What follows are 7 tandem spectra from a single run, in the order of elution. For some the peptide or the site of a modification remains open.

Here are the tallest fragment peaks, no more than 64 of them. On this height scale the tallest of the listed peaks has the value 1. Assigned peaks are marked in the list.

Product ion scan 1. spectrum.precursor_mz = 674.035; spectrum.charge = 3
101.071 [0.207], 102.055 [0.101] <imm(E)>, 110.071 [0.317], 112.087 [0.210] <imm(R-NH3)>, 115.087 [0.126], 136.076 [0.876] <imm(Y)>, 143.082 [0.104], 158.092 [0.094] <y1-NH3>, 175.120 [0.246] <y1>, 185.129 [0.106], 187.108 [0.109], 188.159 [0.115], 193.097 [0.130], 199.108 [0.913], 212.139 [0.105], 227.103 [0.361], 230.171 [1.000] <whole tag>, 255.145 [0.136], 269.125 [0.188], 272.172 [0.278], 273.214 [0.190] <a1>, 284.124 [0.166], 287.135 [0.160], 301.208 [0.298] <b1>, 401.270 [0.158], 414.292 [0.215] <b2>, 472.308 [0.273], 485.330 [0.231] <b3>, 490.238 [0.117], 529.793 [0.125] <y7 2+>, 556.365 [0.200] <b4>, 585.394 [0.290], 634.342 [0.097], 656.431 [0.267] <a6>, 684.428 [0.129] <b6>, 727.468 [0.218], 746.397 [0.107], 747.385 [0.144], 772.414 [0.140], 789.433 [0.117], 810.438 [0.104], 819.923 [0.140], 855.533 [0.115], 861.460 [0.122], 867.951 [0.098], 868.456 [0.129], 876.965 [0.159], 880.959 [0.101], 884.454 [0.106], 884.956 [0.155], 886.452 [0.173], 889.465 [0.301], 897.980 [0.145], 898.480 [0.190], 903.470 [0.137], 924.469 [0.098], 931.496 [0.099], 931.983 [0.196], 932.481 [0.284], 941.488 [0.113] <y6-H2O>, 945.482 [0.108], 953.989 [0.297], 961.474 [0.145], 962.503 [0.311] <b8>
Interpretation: [TMT6plex]-ALAAAGYDVEK[TMT6plex]N[Ammonia-loss]NSR
Est. probability: 25%
Alternative assignments: [TMT6plex]-ALAAAGYDVEK[TMT6plex]NN[Ammonia-loss]SR - 25%; something else - 50%
The site of the modification is ambiguous.
Observed mass: 2019.083 Da

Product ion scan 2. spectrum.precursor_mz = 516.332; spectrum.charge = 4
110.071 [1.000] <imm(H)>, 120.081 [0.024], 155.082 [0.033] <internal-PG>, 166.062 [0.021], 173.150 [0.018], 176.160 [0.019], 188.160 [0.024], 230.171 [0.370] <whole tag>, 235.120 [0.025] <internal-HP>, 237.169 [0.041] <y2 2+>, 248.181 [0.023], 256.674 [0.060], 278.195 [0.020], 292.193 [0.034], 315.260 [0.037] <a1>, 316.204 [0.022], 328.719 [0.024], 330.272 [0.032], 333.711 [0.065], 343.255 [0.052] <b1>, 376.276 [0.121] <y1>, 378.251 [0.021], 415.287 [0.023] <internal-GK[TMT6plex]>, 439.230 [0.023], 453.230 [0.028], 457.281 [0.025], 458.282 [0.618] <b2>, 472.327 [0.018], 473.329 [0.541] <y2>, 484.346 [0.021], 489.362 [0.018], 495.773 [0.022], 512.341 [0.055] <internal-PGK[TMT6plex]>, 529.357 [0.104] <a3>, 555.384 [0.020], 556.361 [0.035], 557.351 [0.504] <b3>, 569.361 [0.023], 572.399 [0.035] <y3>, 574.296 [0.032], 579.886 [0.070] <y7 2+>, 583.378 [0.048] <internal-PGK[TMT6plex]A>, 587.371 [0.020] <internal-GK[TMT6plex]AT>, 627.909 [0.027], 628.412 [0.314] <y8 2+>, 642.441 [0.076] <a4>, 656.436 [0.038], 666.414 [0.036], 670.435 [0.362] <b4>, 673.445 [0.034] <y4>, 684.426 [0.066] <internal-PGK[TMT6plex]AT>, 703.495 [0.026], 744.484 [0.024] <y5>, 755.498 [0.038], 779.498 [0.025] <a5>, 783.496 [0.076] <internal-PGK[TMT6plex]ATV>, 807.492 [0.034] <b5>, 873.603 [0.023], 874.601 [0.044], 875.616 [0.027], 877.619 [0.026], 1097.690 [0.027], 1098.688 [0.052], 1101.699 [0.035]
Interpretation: [TMT6plex]-IDVLHPGK[TMT6plex]ATVPK[TMT6plex]
Est. probability: 99%
PTMs: a TMT 6/10/11-plex tag on the N-terminus, a TMT 6/10/11-plex tag on K8 and a TMT 6/10/11-plex tag on K13
Theoretical neutral mass: 2061.2919 Da
Observed mass: 2061.299 Da
Order taken from the database: G7-K8

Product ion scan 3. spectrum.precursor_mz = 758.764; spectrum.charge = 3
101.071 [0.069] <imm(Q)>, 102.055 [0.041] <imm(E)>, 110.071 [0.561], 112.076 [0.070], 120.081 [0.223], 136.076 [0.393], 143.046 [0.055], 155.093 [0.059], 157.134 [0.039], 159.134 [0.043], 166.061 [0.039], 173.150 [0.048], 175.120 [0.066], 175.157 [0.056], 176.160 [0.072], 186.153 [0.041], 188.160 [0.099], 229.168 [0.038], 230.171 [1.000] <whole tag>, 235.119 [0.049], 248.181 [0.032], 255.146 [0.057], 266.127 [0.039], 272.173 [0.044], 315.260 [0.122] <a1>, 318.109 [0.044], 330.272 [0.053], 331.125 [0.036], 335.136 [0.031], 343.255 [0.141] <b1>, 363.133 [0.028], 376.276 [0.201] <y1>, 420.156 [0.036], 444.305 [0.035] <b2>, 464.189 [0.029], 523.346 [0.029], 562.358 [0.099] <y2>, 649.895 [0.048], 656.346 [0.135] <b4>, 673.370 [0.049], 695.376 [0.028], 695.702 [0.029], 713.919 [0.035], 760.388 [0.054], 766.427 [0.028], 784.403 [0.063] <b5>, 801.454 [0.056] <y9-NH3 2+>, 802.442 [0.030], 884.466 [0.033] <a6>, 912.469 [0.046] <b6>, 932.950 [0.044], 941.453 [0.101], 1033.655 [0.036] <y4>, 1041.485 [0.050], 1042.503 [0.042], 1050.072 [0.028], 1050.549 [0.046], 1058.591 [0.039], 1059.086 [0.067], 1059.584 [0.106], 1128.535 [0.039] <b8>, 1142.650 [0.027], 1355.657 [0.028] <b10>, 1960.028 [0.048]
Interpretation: [TMT6plex]-ITD[Dehydrated]DQQESLNK[TMT6plex]WK[TMT6plex]
Est. probability: 45%
Alternative assignments: [TMT6plex]-ITDD[Dehydrated]QQESLNK[TMT6plex]WK[TMT6plex] - 45%
The site of the modification is ambiguous.
Observed mass: 2273.270 Da

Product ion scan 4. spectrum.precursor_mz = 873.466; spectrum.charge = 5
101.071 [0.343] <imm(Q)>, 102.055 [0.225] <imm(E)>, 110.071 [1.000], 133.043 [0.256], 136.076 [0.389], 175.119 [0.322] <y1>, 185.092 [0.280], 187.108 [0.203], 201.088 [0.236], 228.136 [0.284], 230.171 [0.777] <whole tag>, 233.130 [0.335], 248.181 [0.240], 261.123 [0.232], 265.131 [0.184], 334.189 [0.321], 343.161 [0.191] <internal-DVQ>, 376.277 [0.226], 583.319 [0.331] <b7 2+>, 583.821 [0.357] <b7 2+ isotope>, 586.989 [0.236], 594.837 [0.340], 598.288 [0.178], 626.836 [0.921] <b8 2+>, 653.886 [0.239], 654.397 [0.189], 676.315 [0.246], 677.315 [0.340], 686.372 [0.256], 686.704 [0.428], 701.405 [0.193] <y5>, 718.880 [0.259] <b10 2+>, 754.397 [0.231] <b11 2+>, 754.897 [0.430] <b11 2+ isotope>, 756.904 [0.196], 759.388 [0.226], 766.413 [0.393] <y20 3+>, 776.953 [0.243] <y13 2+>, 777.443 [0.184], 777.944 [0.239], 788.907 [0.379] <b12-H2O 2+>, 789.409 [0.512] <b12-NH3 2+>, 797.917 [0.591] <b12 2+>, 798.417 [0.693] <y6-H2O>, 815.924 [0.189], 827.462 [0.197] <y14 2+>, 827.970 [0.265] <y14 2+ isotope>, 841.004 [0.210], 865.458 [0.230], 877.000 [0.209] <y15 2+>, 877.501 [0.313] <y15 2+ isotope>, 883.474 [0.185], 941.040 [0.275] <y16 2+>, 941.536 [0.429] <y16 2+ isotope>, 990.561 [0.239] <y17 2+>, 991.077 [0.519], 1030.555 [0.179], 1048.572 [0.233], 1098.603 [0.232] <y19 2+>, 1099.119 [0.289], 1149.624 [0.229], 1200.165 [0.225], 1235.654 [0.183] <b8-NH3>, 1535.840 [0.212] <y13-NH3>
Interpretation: [TMT6plex]-M[Oxidation]K[TMT6plex]GSASESPSASVAEATTTDVQVTPTALLQLDREQIR isolated at M+1
Est. probability: 90%
PTMs: a TMT 6/10/11-plex tag on the N-terminus, oxidation on M1 and a TMT 6/10/11-plex tag on K2
Theoretical neutral mass: 4361.2790 Da
Observed mass: 4362.294 Da (M+1 peak)
Order taken from the database: M1-E7, P9-S10, V13-T17, T19-D20, P25-D32, R33-I36

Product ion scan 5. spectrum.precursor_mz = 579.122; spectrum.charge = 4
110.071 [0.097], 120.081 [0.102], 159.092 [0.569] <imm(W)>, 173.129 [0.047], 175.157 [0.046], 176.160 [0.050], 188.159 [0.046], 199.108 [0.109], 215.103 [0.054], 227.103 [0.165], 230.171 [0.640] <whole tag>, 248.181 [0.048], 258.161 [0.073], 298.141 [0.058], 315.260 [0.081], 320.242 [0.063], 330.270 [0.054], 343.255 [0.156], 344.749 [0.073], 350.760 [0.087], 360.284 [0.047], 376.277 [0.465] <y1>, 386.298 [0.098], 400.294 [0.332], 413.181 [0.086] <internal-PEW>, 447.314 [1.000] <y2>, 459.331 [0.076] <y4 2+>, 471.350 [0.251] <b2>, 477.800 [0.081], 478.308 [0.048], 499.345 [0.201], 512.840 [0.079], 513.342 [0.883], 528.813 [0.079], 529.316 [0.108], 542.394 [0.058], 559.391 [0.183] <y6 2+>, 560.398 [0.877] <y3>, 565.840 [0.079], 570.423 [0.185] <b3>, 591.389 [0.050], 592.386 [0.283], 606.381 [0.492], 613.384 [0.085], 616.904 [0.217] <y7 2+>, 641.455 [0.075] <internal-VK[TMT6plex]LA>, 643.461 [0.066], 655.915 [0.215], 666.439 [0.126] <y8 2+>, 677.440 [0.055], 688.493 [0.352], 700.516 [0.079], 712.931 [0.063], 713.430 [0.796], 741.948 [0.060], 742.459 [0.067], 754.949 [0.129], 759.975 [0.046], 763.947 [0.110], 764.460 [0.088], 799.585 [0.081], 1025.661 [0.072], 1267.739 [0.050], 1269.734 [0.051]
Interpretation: LK[TMT6plex]VPEWVDTVK[TMT6plex]LAK[TMT6plex]
Est. probability: 99%
PTMs: a TMT 6/10/11-plex tag on K2, a TMT 6/10/11-plex tag on K11 and a TMT 6/10/11-plex tag on K14
Theoretical neutral mass: 2312.4440 Da
Observed mass: 2312.459 Da
Order taken from the database: L1-K2, P4-W6, T9-V10

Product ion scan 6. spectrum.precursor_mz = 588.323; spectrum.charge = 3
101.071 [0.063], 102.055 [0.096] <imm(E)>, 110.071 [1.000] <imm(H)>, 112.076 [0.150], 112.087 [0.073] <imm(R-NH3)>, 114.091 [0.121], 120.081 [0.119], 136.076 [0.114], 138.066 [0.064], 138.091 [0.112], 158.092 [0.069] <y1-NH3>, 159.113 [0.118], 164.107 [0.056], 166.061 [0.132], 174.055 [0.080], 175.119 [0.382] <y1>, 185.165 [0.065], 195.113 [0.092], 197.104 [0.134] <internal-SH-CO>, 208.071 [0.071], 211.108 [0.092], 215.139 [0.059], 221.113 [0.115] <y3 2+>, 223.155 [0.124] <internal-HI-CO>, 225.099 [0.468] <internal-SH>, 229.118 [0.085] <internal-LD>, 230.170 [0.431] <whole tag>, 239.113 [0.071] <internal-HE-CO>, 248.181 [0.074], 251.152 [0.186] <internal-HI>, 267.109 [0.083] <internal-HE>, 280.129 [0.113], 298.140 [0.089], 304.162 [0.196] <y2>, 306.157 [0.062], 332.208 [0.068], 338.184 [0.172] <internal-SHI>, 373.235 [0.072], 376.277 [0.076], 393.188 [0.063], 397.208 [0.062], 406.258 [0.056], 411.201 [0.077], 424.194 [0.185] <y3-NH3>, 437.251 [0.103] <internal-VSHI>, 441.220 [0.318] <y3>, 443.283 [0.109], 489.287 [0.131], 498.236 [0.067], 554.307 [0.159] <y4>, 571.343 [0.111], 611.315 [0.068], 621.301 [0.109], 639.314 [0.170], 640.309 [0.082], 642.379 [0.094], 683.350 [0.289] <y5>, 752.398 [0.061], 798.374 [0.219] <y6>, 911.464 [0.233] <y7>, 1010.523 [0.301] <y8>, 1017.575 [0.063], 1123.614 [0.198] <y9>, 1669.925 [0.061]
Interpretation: [TMT6plex]-SVSHIVLDEIHER
Est. probability: 90%
PTMs: a TMT 6/10/11-plex tag on the N-terminus
Theoretical neutral mass: 1761.9576 Da
Observed mass: 1761.947 Da
Order taken from the database: S1-H4

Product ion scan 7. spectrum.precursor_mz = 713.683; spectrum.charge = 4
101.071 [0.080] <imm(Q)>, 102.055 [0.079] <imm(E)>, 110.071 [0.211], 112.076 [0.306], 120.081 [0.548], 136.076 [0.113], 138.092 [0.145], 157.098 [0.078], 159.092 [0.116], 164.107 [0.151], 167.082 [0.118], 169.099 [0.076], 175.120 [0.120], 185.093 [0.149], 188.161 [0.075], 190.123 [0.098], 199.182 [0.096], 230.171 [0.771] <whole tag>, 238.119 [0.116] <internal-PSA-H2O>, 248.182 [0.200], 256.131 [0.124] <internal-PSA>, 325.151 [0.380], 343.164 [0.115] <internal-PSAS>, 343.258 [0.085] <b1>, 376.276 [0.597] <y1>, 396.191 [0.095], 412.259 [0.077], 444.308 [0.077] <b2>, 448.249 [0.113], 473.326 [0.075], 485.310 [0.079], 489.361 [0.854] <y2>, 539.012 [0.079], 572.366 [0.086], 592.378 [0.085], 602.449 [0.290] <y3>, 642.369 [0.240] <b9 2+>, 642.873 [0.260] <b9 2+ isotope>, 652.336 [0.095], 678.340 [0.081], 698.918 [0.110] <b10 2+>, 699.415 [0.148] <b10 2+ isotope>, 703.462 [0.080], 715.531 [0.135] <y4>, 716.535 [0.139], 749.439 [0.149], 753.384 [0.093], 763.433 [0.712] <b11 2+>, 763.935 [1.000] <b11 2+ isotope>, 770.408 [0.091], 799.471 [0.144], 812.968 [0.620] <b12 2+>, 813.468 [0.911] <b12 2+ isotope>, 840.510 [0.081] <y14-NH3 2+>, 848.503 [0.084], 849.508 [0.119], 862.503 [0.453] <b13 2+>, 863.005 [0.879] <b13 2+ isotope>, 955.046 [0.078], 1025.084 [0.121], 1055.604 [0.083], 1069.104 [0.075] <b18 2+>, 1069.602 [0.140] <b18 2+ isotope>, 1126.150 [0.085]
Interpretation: [TMT6plex]-LTIQN[Deamidated]RQAQIEVVPSASALIIK[TMT6plex]
Est. probability: 45%
Alternative assignments: [TMT6plex]-LTIQNRQ[Deamidated]AQIEVVPSASALIIK[TMT6plex] - 20%; [TMT6plex]-LTIQNRQAQ[Deamidated]IEVVPSASALIIK[TMT6plex] - 15%; [TMT6plex]-LTIQ[Deamidated]NRQAQIEVVPSASALIIK[TMT6plex] - 15%
The site of the modification is ambiguous.
Observed mass: 2850.703 Da

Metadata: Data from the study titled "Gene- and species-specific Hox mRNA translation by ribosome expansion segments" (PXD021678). Species: Mus musculus. Sample conditions: strain: C3H/10T1/2; material: cell lysate; extract: 4xS1m aptamer RNA pulldown, RNase A eluate. Enzyme used for proteolysis: trypsin. Instrument: LTQ Orbitrap Elite (fragmentation by HCD).